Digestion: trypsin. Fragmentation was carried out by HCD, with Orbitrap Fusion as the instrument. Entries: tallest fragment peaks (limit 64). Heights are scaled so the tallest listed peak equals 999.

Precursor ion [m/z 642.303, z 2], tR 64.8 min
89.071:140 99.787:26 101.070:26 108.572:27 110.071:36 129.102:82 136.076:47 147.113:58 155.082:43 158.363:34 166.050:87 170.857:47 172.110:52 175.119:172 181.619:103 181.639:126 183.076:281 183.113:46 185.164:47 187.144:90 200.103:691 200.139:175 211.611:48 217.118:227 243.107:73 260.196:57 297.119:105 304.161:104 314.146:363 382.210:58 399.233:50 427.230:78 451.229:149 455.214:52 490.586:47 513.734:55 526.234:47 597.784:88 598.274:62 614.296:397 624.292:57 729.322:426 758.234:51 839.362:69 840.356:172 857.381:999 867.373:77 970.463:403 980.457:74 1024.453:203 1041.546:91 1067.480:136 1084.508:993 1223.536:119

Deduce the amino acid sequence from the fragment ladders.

A precursor at m/z 642.303 with charge 2+ means a neutral mass of 1282.591 Da.

For the y series, read from the C-terminus and start from water plus a proton (19.018):
y1 175.119: +156.101 = R
y2 304.161: +129.042 = E
y3 451.229: +147.068 = F
y4 614.296: +163.067 = Y
y5 729.322: +115.026 = D
y6 857.381: +128.059 = Q
y7 970.463: +113.082 = L/I
y8 1084.508: +114.045 = N
How far from the last y ion to MH+? 199.09 = perhaps A + Q (order unknown)

b ladder, read from the N-terminal end, beginning with a proton (1.007):
b2 200.103: +199.096 = perhaps A + Q (order unknown)
b3 314.146: +114.043 = N
b4 427.230: +113.084 = L/I
b? 980.457: +553.227 = a gap of unknown composition
Remainder from the last b ion to MH+ minus water: 285.13 = perhaps E + R, or V + W (order unknown)

Partial sequence: <gap 199.096>NLQDYFER. Any L could be I.

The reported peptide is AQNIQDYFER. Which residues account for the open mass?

AQ weighs 199.096, for the gap of 199.096.
Its calculated mass is 1282.594 Da, and the precursor gives 1282.591.

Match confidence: firm
Identified fragments: 175.119 y1; 304.161 y2; 451.229 y3; 614.296 y4; 729.322 y5; 857.381 y6; 970.463 y7; 1084.508 y8; 200.103 b2; 314.146 b3; 427.230 b4; 980.457 b8; 839.362 y6-H2O; 840.356 y6-NH3; 1067.480 y8-NH3; 597.784 y9-H2O++; 598.274 y9-NH3++; 183.076 b2-NH3; 297.119 b3-NH3; 172.110 a2; 399.233 a4; 243.107 internal QN; 101.070 Imm-Q; 136.076 Imm-Y